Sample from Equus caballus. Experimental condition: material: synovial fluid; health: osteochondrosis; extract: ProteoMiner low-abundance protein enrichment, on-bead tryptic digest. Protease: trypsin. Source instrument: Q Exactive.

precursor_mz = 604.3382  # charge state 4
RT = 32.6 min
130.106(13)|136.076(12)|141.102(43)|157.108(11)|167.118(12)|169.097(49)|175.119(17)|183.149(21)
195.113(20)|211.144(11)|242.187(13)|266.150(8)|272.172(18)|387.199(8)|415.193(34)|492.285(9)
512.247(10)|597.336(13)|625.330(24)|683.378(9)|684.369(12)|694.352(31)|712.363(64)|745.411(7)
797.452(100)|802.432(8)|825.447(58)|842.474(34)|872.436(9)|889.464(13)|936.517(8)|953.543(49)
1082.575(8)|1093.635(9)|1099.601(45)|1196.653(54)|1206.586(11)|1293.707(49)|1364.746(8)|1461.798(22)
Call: REEPLSLKPAPPPISGPGYRPR (confidence 0.99)
Modifications: none
Theoretical neutral mass: 2413.3230 Da
Precursor mass error: +0.3 ppm
Intensity explained: 92%
Cleavages seen: 15 of 21
Protein: Fibrinogen beta chain (FGB, F6PH38)
Residues: 57-78
Interpreted peaks:
130.106(13) [unknown]|136.076(12) [imm. Y]|141.102(43) [PA-CO internal]|157.108(11) [y1-H2O]|167.118(12) [PP-CO internal]|169.097(49) [PA internal]|175.119(17) [y1]|183.149(21) [PL-CO internal]
195.113(20) [PP internal]|211.144(11) [PL internal]|242.187(13) [LK internal]|266.150(8) [PAP internal]|272.172(18) [y2]|387.199(8) [a3]|415.193(34) [b3]|492.285(9) [PPPIS internal]
512.247(10) [b4]|597.336(13) [y17+++]|625.330(24) [b5]|683.378(9) [unknown]|684.369(12) [a6]|694.352(31) [b6-H2O]|712.363(64) [b6]|745.411(7) [y6]
797.452(100) [a7]|802.432(8) [y7]|825.447(58) [b7]|842.474(34) [unknown]|872.436(9) [y8-NH3]|889.464(13) [y8]|936.517(8) [b8-NH3]|953.543(49) [b8]
1082.575(8) [y10-NH3]|1093.635(9) [unknown]|1099.601(45) [y10]|1196.653(54) [y11]|1206.586(11) [unknown]|1293.707(49) [y12]|1364.746(8) [y13]|1461.798(22) [y14]